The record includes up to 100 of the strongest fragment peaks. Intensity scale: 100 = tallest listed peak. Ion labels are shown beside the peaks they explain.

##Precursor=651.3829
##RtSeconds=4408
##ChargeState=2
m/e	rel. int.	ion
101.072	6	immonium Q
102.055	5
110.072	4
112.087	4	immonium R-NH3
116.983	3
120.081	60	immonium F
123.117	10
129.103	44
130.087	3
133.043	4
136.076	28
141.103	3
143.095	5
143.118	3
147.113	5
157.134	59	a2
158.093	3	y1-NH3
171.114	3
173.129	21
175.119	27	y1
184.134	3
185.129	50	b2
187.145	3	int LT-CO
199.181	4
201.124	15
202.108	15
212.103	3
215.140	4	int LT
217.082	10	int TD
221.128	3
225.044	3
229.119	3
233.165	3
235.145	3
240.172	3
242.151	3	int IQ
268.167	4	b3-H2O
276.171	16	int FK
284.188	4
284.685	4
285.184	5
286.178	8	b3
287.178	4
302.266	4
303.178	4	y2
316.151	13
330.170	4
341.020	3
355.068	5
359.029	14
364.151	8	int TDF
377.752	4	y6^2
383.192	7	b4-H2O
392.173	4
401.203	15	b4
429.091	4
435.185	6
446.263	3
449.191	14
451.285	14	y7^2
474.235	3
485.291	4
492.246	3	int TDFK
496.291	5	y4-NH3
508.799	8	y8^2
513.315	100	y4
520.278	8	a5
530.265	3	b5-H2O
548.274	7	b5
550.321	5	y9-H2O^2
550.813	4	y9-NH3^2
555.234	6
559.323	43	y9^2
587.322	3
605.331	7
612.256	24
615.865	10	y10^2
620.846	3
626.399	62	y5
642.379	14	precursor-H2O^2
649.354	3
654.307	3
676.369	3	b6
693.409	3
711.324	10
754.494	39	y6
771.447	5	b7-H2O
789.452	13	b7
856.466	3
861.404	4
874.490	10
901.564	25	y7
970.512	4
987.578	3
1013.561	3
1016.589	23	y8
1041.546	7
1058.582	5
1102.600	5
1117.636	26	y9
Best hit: ALTDFKLPIQR [99%]
Mods: none
Calculated mass: 1300.7503 Da
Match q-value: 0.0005
Peptide ends: one end was not made by the enzyme
Residues the ladder does not order: P8-I9

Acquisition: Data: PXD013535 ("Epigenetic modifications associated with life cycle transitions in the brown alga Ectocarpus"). The sample was prepared from Ectocarpus siliculosus. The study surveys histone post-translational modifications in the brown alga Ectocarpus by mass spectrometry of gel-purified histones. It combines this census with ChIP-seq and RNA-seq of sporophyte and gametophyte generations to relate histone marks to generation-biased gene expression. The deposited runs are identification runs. Conditions of this sample: strain: Ec32; material: histones from isolated nuclei; extract: acid-extracted histones, SDS-PAGE gel band, protease digest. Proteolytic enzyme: trypsin. Fragmentation: HCD; instrument: Q Exactive HF-X.